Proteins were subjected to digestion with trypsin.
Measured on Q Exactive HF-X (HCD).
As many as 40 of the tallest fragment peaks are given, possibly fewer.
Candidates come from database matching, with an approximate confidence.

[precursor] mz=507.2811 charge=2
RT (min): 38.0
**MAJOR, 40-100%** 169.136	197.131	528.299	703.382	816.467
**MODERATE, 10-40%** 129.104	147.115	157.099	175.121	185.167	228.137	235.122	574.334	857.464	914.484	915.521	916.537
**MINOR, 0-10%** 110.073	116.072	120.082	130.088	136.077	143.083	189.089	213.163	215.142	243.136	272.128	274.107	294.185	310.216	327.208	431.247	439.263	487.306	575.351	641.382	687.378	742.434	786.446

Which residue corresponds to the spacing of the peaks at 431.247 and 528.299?
The residue matching the gap of 97.052 is proline (P), residue mass 97.053.

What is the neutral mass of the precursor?
(m/z − 1.00728) × 2 = 1012.548 Da.

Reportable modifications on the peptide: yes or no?
Negative.

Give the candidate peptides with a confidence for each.
* VGDTLPHFK, secure, 99%

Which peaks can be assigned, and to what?
110.073: immonium H, 120.082: immonium F, 129.104: a2, 130.088: y1-NH3, 147.115: y1, 157.099: b2, 272.128: b3, 274.107: int(GDT), 294.185: y2, 431.247: y3, 528.299: y4, 641.382: y5, 742.434: y6, 857.464: y7, 914.484: y8
Looks chimeric with: PVIESAIQR, charge 2, m/z 506.80; its peaks: 175.121: y1, 197.131: b2, 310.216: b3, 439.263: b4, 487.306: y4, 574.334: y5, 703.382: y6, 816.467: y7